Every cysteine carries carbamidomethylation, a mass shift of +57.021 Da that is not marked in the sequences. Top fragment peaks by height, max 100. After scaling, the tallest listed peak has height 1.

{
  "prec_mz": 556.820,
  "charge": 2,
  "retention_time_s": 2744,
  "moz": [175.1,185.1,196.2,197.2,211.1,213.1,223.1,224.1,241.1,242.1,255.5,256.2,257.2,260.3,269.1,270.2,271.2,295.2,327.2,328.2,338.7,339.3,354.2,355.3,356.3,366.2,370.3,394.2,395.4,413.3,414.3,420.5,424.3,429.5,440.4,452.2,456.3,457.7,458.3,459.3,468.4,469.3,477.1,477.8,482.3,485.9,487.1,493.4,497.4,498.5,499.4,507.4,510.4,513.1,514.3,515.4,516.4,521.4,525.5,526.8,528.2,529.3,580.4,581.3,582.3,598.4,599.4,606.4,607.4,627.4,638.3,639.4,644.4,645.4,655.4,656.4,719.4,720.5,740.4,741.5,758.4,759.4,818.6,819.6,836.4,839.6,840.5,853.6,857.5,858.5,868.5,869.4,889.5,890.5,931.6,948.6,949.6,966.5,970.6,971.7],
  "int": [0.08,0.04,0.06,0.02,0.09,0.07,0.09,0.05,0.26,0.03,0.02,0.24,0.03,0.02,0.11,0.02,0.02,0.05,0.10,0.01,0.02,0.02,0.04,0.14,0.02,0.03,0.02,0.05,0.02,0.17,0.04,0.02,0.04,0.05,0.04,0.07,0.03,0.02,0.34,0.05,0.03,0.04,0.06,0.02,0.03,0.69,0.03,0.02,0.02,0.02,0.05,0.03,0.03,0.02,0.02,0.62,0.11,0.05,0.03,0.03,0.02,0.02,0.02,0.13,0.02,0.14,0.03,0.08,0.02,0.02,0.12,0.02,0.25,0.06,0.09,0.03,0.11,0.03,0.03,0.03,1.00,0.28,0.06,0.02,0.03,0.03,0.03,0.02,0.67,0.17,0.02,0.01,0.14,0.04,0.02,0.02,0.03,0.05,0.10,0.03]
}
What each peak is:
b(3) 256.2
y(2) 260.3
a(4) 327.2
b(4) 355.3
b(4) 13C 356.3
y(4)-H2O 440.4
b(5)-NH3 452.2
y(4) 458.3
y(4) 13C 459.3
b(5) 469.3
y(9)^2 485.9
y(5) 515.4
y(5) 13C 516.4
b(6)-H2O 580.4
b(6)-NH3 581.3
b(6)-NH3 13C 582.3
b(6) 598.4
b(6) 13C 599.4
b(7)-NH3 638.3
b(7)-NH3 13C 639.4
y(6) 644.4
y(6) 13C 645.4
b(7) 655.4
b(7) 13C 656.4
y(7)-H2O 740.4
y(7) 758.4
y(7) 13C 759.4
b(9)-NH3 836.4
y(8) 857.5
y(8) 13C 858.5
b(10)-H2O 948.6
b(10)-NH3 949.6
b(10) 966.5
y(9) 970.6
y(9) 13C 971.7
Top hit: AAIVNEGPTLK [99%]
Calculated mass: 1111.6237 Da
Cleavages seen: 8 of 10
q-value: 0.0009
Protein's organism: Mesomycoplasma hyopneumoniae
Residues whose order the peaks leave open: P8-T9

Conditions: Organisms in this study: Mesomycoplasma hyopneumoniae 232 and Mycoplasma feriruminatoris. Sample conditions: strain: 232; material: cells; medium: Hayflick medium without glucose with 0.5% sodium pyruvate; time: 48 h growth. The proteins underwent trypsin digestion. Tandem mass spectra were obtained on LTQ Orbitrap Velos by means of CID fragmentation. Fragment m/z values are accurate only to about 0.5.